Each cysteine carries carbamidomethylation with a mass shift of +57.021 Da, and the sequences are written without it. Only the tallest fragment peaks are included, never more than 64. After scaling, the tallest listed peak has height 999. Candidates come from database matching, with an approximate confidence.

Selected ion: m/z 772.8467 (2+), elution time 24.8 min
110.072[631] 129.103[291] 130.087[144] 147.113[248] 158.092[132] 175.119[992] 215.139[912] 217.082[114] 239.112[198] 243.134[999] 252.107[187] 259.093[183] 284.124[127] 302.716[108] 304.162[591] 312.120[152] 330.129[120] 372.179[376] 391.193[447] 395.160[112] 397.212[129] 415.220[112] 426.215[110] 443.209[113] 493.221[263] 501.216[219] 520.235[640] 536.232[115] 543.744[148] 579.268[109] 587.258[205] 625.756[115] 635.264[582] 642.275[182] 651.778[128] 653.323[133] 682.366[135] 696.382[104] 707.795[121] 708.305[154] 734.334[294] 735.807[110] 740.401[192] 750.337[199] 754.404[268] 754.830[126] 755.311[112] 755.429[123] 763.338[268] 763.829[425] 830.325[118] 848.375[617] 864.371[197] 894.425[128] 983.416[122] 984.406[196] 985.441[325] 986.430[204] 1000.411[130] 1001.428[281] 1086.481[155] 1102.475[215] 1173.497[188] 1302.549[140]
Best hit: LEEATH(ox)NVDESER
How sure: 75%
Measured neutral mass: 1543.679 Da
Fragment ions:
175.119 y1 +R
304.162 y2 +E
391.193 y3 +S
520.235 y4 +E
635.264 y5 +D
734.334 y6 +V
848.375 y7 +N
1001.428 y8 +H(ox)
501.216 y8^2+
1102.475 y9 +T
1173.497 y10 +A
587.258 y10^2+
1302.549 y11 +E
651.778 y11^2+
243.134 b2 +LE
372.179 b3 +E
443.209 b4 +A
158.092 y1-17
983.416 y8-18
984.406 y8-17
707.795 y12-17^2+
215.139 a2
415.220 a4
763.829 p-18^2+
217.082 internal ES
259.093 internal EE
312.120 internal EEA-18
330.129 internal EEA
110.072 immonium H

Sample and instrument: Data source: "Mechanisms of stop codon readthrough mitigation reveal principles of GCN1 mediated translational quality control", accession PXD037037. Species in the dataset: Caenorhabditis elegans and Homo sapiens. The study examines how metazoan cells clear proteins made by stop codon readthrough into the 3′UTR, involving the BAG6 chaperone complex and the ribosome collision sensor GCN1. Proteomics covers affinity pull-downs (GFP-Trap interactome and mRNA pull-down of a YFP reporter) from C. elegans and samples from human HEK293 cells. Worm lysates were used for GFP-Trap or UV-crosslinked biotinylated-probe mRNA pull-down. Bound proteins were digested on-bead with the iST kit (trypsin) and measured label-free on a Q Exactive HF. The proteins were cleaved with trypsin. Which instrument and fragmentation? Q Exactive HF and HCD.